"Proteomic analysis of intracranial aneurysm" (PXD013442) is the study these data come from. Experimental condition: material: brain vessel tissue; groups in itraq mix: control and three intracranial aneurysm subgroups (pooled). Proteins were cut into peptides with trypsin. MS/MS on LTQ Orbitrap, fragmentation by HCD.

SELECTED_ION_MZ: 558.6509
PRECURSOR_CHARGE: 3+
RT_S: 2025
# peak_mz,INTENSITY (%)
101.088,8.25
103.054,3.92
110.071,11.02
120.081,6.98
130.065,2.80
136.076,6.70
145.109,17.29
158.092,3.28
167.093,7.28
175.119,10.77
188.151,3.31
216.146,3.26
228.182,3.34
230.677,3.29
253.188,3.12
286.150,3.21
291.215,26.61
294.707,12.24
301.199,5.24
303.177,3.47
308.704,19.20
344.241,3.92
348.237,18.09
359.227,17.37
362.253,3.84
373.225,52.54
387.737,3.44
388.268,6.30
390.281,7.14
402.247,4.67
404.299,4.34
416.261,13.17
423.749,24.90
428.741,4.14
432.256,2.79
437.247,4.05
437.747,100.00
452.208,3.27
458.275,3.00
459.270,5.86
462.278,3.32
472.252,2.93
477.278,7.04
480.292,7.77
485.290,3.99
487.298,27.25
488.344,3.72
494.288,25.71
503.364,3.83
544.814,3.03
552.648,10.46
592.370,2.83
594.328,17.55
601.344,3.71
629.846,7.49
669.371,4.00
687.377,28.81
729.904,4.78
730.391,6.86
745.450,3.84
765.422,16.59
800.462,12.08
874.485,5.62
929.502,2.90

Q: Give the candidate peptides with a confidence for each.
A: (+144.10)-AK(+144.10)QEELEAALQR
Match confidence: 99%

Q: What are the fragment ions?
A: intact tag 145.109, y1-NH3+ 158.092, y1+ 175.119, a1+ 188.151, b1+ 216.146, y2-NH3+ 286.150, y2+ 303.177, b3++ 308.704, b4++ 373.225, y3+ 416.261, b5-H2O++ 428.741, b5++ 437.747, y4+ 487.298, b2+ 488.344, b6++ 494.288, p-H2O+++ 552.648, b8++ 594.328, b9++ 629.846, y6-H2O+ 669.371, y6+ 687.377, y11++ 729.904, b4+ 745.450, y7+ 800.462, b5+ 874.485, y8+ 929.502

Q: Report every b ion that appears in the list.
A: b1, b2, b3, b4, b5, b6, b8 and b9.

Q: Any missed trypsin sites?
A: 1, namely after K2.

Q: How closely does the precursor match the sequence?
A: Theory gives m/z 558.6523; the error is then -2.6 ppm.

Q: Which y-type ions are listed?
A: y1, y2, y3, y4, y6, y7, y8 and y11.